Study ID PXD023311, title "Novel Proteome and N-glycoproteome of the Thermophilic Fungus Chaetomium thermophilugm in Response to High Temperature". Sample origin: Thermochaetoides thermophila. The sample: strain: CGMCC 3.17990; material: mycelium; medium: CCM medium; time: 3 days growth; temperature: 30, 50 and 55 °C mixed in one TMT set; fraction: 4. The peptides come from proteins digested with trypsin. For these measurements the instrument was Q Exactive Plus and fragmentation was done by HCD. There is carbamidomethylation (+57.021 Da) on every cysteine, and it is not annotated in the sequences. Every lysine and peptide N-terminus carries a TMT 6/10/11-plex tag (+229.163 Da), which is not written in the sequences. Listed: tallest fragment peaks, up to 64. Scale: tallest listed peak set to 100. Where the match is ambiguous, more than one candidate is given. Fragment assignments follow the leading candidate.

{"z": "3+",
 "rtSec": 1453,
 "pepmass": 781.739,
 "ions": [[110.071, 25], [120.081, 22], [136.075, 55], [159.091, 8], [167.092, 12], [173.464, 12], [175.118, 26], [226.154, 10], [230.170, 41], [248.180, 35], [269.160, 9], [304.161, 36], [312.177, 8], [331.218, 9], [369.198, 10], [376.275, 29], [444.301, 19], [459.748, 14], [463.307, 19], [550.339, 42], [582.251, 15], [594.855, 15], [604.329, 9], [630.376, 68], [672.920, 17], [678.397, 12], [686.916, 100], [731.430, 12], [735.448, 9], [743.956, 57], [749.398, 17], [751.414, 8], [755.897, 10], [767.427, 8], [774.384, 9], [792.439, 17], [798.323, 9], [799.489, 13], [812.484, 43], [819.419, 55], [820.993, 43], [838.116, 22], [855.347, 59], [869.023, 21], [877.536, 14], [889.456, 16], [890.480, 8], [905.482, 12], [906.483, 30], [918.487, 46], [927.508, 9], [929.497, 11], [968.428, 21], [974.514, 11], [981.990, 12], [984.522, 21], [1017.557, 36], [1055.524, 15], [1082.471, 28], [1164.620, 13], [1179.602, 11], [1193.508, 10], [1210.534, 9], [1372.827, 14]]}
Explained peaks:
* 376.275 = y1
* 463.307 = y2
* 550.339 = y3
* 678.397 = y4
* 792.439 = y5
* 906.483 = y6
* 1179.602 = y8
* 604.329 = b4
* 819.419 = b6
* 918.487 = b7
* 1017.557 = b8
* 1164.620 = b9
* 889.456 = y6-NH3
* 120.081 = imm. F
* 136.075 = imm. Y
* 230.170 = intact tag
Candidates, best first:
- GPYGSQVVFCINNQSSK	secure, 99%
Mods: only the fixed ones
Intensity explained: 32%
Bonds covered: 11 of 16
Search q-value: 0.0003
Protein's organism: Chaetomium thermophilum
Residues whose order the peaks leave open: G1-G4, S5-Q6, C10-I11